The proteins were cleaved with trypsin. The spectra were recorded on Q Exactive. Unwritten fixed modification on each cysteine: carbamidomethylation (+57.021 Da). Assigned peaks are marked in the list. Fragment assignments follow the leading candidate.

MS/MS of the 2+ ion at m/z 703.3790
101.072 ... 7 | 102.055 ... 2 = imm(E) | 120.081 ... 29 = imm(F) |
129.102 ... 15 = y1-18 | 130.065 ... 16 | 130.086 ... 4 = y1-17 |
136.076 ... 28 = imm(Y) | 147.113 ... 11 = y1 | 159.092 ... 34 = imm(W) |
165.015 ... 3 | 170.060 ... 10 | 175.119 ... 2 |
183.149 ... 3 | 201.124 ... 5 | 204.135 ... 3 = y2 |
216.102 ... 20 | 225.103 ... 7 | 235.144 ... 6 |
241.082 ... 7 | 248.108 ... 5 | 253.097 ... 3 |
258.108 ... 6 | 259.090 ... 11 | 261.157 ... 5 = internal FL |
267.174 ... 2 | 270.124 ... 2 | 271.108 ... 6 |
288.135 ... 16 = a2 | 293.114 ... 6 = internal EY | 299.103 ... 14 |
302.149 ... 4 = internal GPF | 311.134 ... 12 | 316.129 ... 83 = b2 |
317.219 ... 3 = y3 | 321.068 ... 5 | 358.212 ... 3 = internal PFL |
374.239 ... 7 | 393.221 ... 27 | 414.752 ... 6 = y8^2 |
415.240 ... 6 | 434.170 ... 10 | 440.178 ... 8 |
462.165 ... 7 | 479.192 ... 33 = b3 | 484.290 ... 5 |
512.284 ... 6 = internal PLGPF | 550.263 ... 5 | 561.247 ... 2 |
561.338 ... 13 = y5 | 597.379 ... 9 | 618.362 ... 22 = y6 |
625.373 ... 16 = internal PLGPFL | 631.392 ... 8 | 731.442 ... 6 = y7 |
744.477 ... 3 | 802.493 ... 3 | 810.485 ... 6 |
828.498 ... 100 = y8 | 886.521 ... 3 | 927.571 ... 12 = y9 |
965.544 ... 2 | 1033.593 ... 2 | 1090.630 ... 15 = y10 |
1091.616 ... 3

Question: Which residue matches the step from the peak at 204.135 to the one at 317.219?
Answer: The step is 113.084; leucine or isoleucine (L/I) has residue mass 113.084 and matches it.

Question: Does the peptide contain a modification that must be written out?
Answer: The answer is no.

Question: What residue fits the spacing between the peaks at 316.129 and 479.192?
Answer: Observed difference: 163.063. Matching residue: tyrosine (Y). Residue mass: 163.063.

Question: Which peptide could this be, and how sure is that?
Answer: WEYVPLGPFLGK (firm, 99%)

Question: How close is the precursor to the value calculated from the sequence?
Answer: Taking 703.3794 as the calculated m/z, the error equals -0.5 ppm.

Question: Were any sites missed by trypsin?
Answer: No missed cleavages.